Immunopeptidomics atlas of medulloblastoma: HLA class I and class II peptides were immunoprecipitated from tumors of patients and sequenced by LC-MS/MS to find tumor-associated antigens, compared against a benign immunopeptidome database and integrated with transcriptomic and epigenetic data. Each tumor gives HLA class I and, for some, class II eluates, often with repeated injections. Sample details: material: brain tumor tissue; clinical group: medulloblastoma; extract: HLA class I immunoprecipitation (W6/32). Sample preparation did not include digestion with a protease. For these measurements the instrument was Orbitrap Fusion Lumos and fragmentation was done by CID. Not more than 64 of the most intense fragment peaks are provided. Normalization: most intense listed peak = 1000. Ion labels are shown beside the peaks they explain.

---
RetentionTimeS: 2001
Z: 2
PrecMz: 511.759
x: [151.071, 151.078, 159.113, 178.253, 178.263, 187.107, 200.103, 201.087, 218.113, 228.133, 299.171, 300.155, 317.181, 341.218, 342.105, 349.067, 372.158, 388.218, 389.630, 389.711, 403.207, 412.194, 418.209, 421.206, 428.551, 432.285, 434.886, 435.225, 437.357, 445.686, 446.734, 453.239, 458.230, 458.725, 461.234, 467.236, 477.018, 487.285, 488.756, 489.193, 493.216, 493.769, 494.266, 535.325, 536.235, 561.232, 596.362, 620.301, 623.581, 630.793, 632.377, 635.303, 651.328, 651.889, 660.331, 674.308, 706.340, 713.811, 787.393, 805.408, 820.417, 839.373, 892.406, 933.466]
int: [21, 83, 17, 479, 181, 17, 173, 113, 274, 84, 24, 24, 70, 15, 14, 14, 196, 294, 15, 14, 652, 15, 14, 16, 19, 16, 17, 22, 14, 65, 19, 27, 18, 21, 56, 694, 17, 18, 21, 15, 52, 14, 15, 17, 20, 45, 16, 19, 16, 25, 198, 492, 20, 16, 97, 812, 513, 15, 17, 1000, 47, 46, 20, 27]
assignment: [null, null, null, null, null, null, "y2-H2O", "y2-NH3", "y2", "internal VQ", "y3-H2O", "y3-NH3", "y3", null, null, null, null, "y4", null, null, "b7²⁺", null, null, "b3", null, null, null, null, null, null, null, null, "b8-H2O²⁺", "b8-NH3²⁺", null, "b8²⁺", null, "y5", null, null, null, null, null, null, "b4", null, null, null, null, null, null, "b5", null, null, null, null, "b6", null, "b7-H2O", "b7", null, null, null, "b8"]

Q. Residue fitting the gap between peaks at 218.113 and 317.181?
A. The residue mass of valine (V) is 99.068, which matches the gap of 99.068.

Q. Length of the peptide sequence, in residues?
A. Residue count: 9.

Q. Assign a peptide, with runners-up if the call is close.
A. KEYDVAVQA
Conf.: confident